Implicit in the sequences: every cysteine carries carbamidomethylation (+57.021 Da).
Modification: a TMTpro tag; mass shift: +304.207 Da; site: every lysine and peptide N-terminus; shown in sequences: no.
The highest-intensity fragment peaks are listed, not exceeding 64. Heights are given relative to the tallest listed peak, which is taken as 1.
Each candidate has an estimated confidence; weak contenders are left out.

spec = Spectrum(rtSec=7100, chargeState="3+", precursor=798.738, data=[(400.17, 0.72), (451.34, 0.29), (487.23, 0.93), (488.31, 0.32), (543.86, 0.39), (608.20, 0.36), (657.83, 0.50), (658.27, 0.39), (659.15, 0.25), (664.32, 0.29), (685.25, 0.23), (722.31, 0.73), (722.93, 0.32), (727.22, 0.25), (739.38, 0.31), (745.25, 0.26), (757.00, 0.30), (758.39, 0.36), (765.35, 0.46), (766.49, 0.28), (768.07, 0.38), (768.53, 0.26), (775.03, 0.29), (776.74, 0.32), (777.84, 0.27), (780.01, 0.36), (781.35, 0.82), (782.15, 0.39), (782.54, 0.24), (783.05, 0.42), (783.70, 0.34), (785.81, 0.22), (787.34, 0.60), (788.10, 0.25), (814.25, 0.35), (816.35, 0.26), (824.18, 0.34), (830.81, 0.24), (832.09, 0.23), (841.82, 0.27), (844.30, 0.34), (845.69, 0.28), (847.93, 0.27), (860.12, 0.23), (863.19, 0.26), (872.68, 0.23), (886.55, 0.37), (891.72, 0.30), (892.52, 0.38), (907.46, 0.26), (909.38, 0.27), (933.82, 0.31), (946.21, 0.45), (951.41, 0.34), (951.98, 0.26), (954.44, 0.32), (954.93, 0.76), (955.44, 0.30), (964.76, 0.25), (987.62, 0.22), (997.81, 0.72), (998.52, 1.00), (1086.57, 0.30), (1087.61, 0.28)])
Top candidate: TYYIAAVEVEWDYSPQR
Estimated probability: 90%
Formula: C105[13C]7H161N23[15N]2O33 | Bonds covered: 9 of 16 | Order not shown by the fragments: T1-Y3, I4-A6, D12-Y13, P15-R17
Ions assigned: 400.17 y3, 487.23 y4, 488.31 y4 isotope, 608.20 b8 2+, 657.83 b9 2+, 722.31 b10 2+, 765.35 y6, 766.49 y6 isotope, 832.09 y14 2+, 951.41 y7, 954.93 b13 2+, 987.62 b6, 1086.57 b7

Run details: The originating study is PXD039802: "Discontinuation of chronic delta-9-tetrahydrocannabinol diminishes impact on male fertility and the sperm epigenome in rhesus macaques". Organism(s): Macaca mulatta. Proteolysis: trypsin. Which instrument? Orbitrap Fusion. MS2 resolution: low (0.5 m/z tolerance).